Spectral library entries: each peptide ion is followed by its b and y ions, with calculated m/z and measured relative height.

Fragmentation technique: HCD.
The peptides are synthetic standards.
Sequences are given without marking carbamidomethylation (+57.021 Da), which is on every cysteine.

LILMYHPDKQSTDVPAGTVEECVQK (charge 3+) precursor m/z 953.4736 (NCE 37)
147.113/10.00 "y1+"
227.175/100.00 "b2+"
275.171/18.01 "y2+"
340.259/50.98 "b3+"
374.240/9.00 "y3+"
471.300/10.00 "b4+"
534.270/30.00 "y4+"
609.295/6.00 "y11++"
634.363/6.00 "b5+"
663.313/23.00 "y5+"
771.422/16.00 "b6+"
771.885/5.00 "b13++"
792.356/26.00 "y6+"
874.412/4.00 "y16++"
891.424/20.00 "y7+"
983.502/8.00 "b8+"
984.498/6.00 "b18++"
992.472/4.00 "y8+"
1049.493/25.00 "y9+"
1111.597/5.00 "b9+"
1120.530/22.00 "y10+"
1217.583/54.00 "y11+"
1316.623/10.00 "y23++"
1542.762/8.00 "b13+"
1641.830/4.00 "b14+"

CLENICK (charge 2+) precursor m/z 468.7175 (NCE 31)
147.113/15.00 "y1+"
274.122/28.00 "b2+"
307.143/64.99 "y2+"
403.165/11.00 "b3+"
420.228/16.00 "y3+"
517.208/10.00 "b4+"
534.270/29.00 "y4+"
630.292/5.00 "b5+"
663.313/100.00 "y5+"
776.397/24.00 "y6+"

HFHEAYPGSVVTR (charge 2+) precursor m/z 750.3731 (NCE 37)
175.119/25.00 "y1+"
285.135/100.00 "b2+"
422.194/6.00 "b3+"
608.309/13.00 "y11++"
618.357/6.00 "y6+"
622.273/8.00 "b5+"
715.410/89.01 "y7+"
785.337/9.00 "b6+"
878.473/31.01 "y8+"
949.510/70.02 "y9+"
1078.553/71.00 "y10+"
1215.612/72.02 "y11+"
1362.680/14.00 "y12+"

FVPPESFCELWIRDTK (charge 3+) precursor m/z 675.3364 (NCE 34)
147.113/18.75 "y1+"
247.144/22.91 "b2+"
248.160/84.38 "y2+"
316.690/2.08 "y5++"
363.187/4.17 "y3+"
409.730/3.12 "y6++"
466.272/4.17 "y7++"
519.289/18.75 "y4+"
530.793/1.04 "y8++"
610.808/3.12 "y9++"
632.373/32.30 "y5+"
727.858/16.66 "y11++"
792.380/12.50 "y12++"
818.452/45.83 "y6+"
840.906/72.90 "y13++"
889.433/100.00 "y14++"
931.536/16.66 "y7+"
1060.579/9.38 "y8+"
1220.609/10.42 "y9+"
1367.678/5.21 "y10+"
1454.710/8.33 "y11+"
1583.752/3.12 "y12+"
1680.805/3.12 "y13+"

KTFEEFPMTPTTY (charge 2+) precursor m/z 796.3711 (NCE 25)
182.081/11.00 "y1+"
230.150/2.00 "b2+"
283.129/42.99 "y2+"
377.218/2.00 "b3+"
384.177/3.00 "y3+"
440.216/2.00 "b7++"
481.229/100.00 "y4+"
506.261/4.00 "b4+"
556.260/7.00 "b9++"
582.277/15.00 "y5+"
604.786/2.00 "b10++"
635.304/10.00 "b5+"
655.310/4.00 "b11++"
713.317/1.00 "y6+"
782.372/50.98 "b6+"
810.370/36.01 "y7+"
879.425/3.00 "b7+"
957.439/7.00 "y8+"
1010.465/18.01 "b8+"
1086.481/1.00 "y9+"
1111.513/93.02 "b9+"
1309.613/10.00 "b11+"
1410.661/2.00 "b12+"

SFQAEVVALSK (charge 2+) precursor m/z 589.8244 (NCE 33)
147.113/7.00 "y1+"
234.145/29.00 "y2+"
235.108/38.99 "b2+"
347.229/21.00 "y3+"
363.166/22.00 "b3+"
418.266/48.00 "y4+"
434.203/9.00 "b4+"
472.774/4.00 "y9++"
517.334/41.99 "y5+"
546.308/1.00 "y10++"
563.246/3.00 "b5+"
616.403/33.01 "y6+"
662.314/2.00 "b6+"
745.445/46.00 "y7+"
816.483/100.00 "y8+"
944.541/45.00 "y9+"

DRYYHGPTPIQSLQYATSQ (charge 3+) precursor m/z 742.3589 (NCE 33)
147.076/87.01 "y1+"
234.108/62.01 "y2+"
272.135/3.00 "b2+"
335.156/14.00 "y3+"
368.164/2.00 "b5++"
396.675/7.00 "b6++"
406.193/3.00 "y4+"
435.199/4.00 "b3+"
495.725/15.00 "b8++"
544.251/2.00 "b9++"
598.262/11.00 "b4+"
600.793/21.00 "b10++"
664.823/37.01 "b11++"
708.339/50.00 "b12++"
735.321/30.00 "b5+"
764.881/22.00 "b13++"
792.342/10.00 "b6+"
828.910/100.00 "b14++"
910.442/24.00 "b15++"
945.960/15.00 "b16++"
990.443/15.00 "b8+"
1200.580/9.00 "b10+"
1328.638/3.00 "b11+"

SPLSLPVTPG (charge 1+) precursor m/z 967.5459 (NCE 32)
173.092/20.00 "y2+"
185.092/8.00 "b2+"
274.140/37.01 "y3+"
298.176/100.00 "b3+"
385.208/41.99 "b4+"
470.261/42.99 "y5+"
498.292/32.01 "b5+"
583.345/5.00 "y6+"
595.345/7.00 "b6+"
694.413/6.00 "b7+"
795.461/5.00 "b8+"

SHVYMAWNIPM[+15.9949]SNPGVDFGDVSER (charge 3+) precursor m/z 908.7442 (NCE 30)
175.119/13.00 "y1+"
225.098/22.00 "b2+"
324.167/26.00 "b3+"
391.194/9.00 "y3+"
487.230/18.01 "b4+"
490.262/23.00 "y4+"
589.278/34.01 "y11++"
605.289/2.00 "y5+"
618.270/18.99 "b5+"
662.310/20.00 "y6+"
689.308/37.99 "b6+"
809.379/43.99 "y7+"
811.859/37.99 "y15++"
875.387/24.00 "b7+"
924.406/50.98 "y8+"
925.423/18.99 "y17++"
989.430/52.98 "b8+"
1023.474/13.00 "y9+"
1080.496/18.99 "y10+"
1102.514/58.98 "b9+"
1177.548/100.00 "y11+"
1291.591/6.00 "y12+"
1378.623/14.00 "y13+"
1622.712/10.00 "y15+"

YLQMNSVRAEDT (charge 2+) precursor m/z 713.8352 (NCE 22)
120.066/7.00 "y1+"
235.092/28.00 "y2+"
277.155/54.00 "b2+"
364.135/5.00 "y3+"
405.213/77.00 "b3+"
435.172/12.00 "y4+"
496.753/3.00 "b8++"
532.271/6.00 "b9++"
536.254/17.00 "b4+"
575.761/97.02 "y10++"
591.273/47.00 "y5+"
596.793/47.00 "b10++"
632.304/17.00 "y11++"
650.297/13.00 "b5+"
654.306/83.98 "b11++"
690.342/22.00 "y6+"
737.329/7.00 "b6+"
777.374/36.01 "y7+"
836.397/7.00 "b7+"
891.417/72.02 "y8+"
992.498/24.00 "b8+"
1022.457/100.00 "y9+"
1063.535/13.00 "b9+"
1150.516/72.02 "y10+"
1192.578/29.00 "b10+"
1263.600/5.00 "y11+"
1307.605/2.00 "b11+"

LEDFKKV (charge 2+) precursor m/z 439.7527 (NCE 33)
118.086/50.00 "y1+"
243.134/66.99 "b2+"
246.181/100.00 "y2+"
261.176/11.00 "y4++"
358.161/34.01 "b3+"
374.276/52.98 "y3+"
521.345/47.00 "y4+"
636.372/72.02 "y5+"
765.414/85.01 "y6+"

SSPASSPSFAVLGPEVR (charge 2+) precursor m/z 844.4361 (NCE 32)
175.071/2.00 "b2+"
175.119/3.00 "y1+"
272.124/3.00 "b3+"
274.187/8.00 "y2+"
343.161/16.00 "b4+"
430.193/2.00 "b5+"
500.283/7.00 "y4+"
517.225/1.00 "b6+"
557.304/28.00 "y5+"
586.327/3.00 "y11++"
670.388/22.00 "y6+"
757.404/18.01 "y15++"
769.457/13.00 "y7+"
840.494/17.00 "y8+"
987.562/8.00 "y9+"
1074.594/9.00 "y10+"
1171.647/100.00 "y11+"
1258.679/27.00 "y12+"
1345.711/28.00 "y13+"
1416.748/9.00 "y14+"
1513.801/3.00 "y15+"

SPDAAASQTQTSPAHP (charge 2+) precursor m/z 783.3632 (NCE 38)
116.071/4.00 "y1+"
185.092/27.00 "b2+"
253.130/30.00 "y2+"
300.119/100.00 "b3+"
324.167/12.00 "y3+"
371.156/54.98 "b4+"
421.219/50.00 "y4+"
442.193/41.99 "b5+"
508.251/17.00 "y5+"
513.230/15.00 "b6+"
600.262/4.00 "b7+"
609.299/11.00 "y6+"
728.321/3.00 "b8+"
737.358/4.00 "y7+"
829.369/2.00 "b9+"
838.405/13.00 "y8+"
957.427/2.00 "b10+"
966.464/4.00 "y9+"
1053.496/25.00 "y10+"
1124.533/24.00 "y11+"
1195.570/11.00 "y12+"
1266.607/6.00 "y13+"
1381.634/4.00 "y14+"

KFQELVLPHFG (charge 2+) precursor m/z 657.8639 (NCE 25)
223.108/9.52 "y2+"
276.171/9.52 "b2+"
360.167/14.28 "y3+"
404.229/4.76 "b3+"
457.219/71.44 "y4+"
546.814/100.00 "b9++"
570.303/33.33 "y5+"
620.348/47.61 "b10++"
646.356/9.52 "b5+"
669.372/14.28 "y6+"
745.424/28.56 "b6+"
782.456/9.52 "y7+"
858.508/47.61 "b7+"
911.499/9.52 "y8+"
955.561/9.52 "b8+"
1039.557/9.52 "y9+"
1092.620/4.76 "b9+"
1186.625/14.28 "y10+"